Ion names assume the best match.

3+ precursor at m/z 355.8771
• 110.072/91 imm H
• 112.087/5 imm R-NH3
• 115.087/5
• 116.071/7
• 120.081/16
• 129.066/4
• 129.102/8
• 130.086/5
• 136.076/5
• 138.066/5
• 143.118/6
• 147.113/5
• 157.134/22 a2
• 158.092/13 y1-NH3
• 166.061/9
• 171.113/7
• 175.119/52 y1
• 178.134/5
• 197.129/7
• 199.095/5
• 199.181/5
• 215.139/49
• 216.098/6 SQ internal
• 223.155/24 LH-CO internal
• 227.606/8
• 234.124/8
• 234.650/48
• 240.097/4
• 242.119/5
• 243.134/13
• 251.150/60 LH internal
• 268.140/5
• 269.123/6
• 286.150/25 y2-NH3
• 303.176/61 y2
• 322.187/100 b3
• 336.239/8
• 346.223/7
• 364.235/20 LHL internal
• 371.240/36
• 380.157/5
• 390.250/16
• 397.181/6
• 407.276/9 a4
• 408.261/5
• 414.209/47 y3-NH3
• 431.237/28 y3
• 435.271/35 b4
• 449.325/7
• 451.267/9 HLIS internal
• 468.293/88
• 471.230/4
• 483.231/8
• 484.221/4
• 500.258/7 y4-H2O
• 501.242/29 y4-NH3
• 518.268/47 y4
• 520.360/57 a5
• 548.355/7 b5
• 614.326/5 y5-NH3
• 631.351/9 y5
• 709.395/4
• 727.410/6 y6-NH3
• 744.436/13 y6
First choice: ALHLISQQR
Reliability: firm
Modifications: none; Elemental formula: C46H80N16O13; Theoretical neutral mass: 1064.6091 Da; Intensity explained: 64%; Backbone bonds with an ion: 6 of 8; Observed mass: 1064.609 Da

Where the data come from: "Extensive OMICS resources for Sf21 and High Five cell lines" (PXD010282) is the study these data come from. Organisms in this study: Spodoptera frugiperda and Trichoplusia ni. Recorded for this sample: strain: Sf21; material: cells; extract: tryptic peptides, high pH reversed-phase prefractionated; method: MaxQuant Andromeda peak list, HCD FTMS. The peptides come from proteins digested with trypsin. These are deconvoluted peaks, so an ion of higher charge, the precursor included, can appear at its 1+ m/z.